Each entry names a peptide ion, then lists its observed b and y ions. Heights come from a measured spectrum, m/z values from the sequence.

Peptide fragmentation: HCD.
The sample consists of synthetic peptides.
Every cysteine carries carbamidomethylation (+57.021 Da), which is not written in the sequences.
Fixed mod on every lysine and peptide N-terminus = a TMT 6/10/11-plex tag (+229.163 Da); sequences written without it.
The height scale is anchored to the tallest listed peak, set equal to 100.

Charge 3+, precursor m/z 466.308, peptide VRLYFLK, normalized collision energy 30
243.174[38%] <b2++>, 245.184[6%] <y2++>, 299.716[8%] <b3++>, 318.718[3%] <y3++>, 329.239[6%] <b1>, 376.276[97%] <y1>,
381.247[13%] <b4++>, 454.781[17%] <b5++>, 485.340[3%] <b2>, 489.360[100%] <y2>, 511.323[14%] <b6++>, 534.842[3%] <y6++>,
636.428[54%] <y3>, 761.487[3%] <b4>, 799.492[15%] <y4>, 908.556[5%] <b5>, 912.576[9%] <y5>, 1021.640[4%] <b6>

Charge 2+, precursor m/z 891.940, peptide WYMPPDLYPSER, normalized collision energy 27
175.119[23%] <y1>, 304.162[2%] <y2>, 416.250[47%] <b1>, 488.246[12%] <y4>, 537.267[4%] <y9++>, 579.313[46%] <b2>,
651.310[4%] <y5>, 710.353[100%] <b3>, 764.394[86%] <y6>, 807.406[5%] <b4>, 879.421[5%] <y7>, 976.473[7%] <y8>,
1019.486[51%] <b6>, 1073.526[74%] <y9>, 1132.570[8%] <b7>, 1204.567[17%] <y10>, 1295.633[12%] <b8>, 1367.630[19%] <y11>,
1608.761[5%] <b11>

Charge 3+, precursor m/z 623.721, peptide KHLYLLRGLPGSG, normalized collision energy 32
163.071[21%] <y2>, 294.218[42%] <b1++>, 317.146[88%] <y4>, 362.747[100%] <b2++>, 419.289[92%] <b3++>, 435.264[17%] <y9++>,
500.821[38%] <b4++>, 557.363[33%] <b5++>, 613.905[12%] <b6++>, 641.867[4%] <y12++>, 691.955[4%] <b7++>, 720.466[8%] <b8++>,
724.487[4%] <b2>, 756.436[12%] <y8>, 777.008[21%] <b9++>, 854.045[8%] <b11++>, 869.520[21%] <y9>, 1032.584[38%] <y10>,
1145.668[17%] <y11>, 1282.727[8%] <y12>

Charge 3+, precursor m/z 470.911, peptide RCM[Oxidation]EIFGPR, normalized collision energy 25
175.119[22%] <y1>, 193.639[8%] <b1++>, 238.634[6%] <y4++>, 272.172[5%] <y2>, 273.655[11%] <b2++>, 295.176[4%] <y5++>,
329.193[26%] <y3>, 347.172[10%] <b3++>, 411.694[39%] <b4++>, 468.236[20%] <b5++>, 476.262[100%] <y4>, 541.770[23%] <b6++>,
570.281[77%] <b7++>, 589.346[39%] <y5>, 618.807[16%] <b8++>, 718.388[20%] <y6>, 865.424[5%] <y7>

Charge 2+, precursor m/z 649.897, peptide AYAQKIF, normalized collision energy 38
279.170[1%] <y2>, 301.207[66%] <b1>, 464.271[42%] <b2>, 510.816[100%] <b5++>, 535.308[35%] <b3>, 567.358[55%] <b6++>,
636.428[22%] <y3>, 663.366[35%] <b4>, 764.487[21%] <y4>, 835.524[28%] <y5>, 998.587[27%] <y6>

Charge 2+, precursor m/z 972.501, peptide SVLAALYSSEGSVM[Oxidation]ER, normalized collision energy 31
175.119[37%] <y1>, 304.162[6%] <y2>, 317.202[39%] <b1>, 416.271[76%] <b2>, 529.355[89%] <b3>, 600.392[91%] <b4>,
671.429[100%] <b5>, 694.319[36%] <y6>, 784.513[92%] <b6>, 823.361[5%] <y7>, 910.393[12%] <y8>, 947.576[61%] <b7>,
997.425[32%] <y9>, 1034.608[22%] <b8>, 1121.640[5%] <b9>, 1160.489[45%] <y10>, 1250.683[22%] <b10>, 1273.573[34%] <y11>,
1344.610[37%] <y12>, 1394.736[6%] <b12>, 1415.647[37%] <y13>, 1493.805[4%] <b13>, 1528.731[22%] <y14>, 1769.883[16%] <b15>

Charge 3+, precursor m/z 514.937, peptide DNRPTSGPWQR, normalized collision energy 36
175.119[45%] <y1>, 293.658[7%] <y4++>, 303.178[3%] <y2>, 308.174[34%] <b3++>, 345.197[69%] <b1>, 459.240[7%] <b2>,
464.735[7%] <y8++>, 479.251[52%] <b7++>, 489.257[7%] <y3>, 527.778[14%] <b8++>, 586.310[14%] <y4>, 599.807[100%] <y10++>,
620.817[31%] <b9++>, 643.331[24%] <y5>, 684.847[21%] <b10++>, 730.363[28%] <y6>, 831.411[14%] <y7>, 928.464[45%] <y8>

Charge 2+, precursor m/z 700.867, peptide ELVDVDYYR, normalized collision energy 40
175.119[67%] <y1>, 338.182[11%] <y2>, 359.213[56%] <b1>, 472.297[39%] <b2>, 501.246[100%] <y3>, 571.365[21%] <b3>,
616.273[5%] <y4>, 686.392[68%] <b4>, 715.341[40%] <y5>, 785.461[7%] <b5>, 830.368[6%] <y6>, 900.488[50%] <b6>,
929.436[5%] <y7>, 1042.520[8%] <y8>, 1063.551[3%] <b7>

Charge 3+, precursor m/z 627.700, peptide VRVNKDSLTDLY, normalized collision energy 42
182.081[66%] <y1>, 243.174[13%] <b2++>, 295.165[16%] <y2>, 329.239[16%] <b1>, 349.729[3%] <b4++>, 585.872[100%] <b6++>,
592.324[5%] <y8++>, 629.388[34%] <b7++>, 685.930[18%] <b8++>, 698.451[11%] <b4>, 736.453[13%] <b9++>, 793.967[100%] <b10++>,
1170.736[3%] <b6>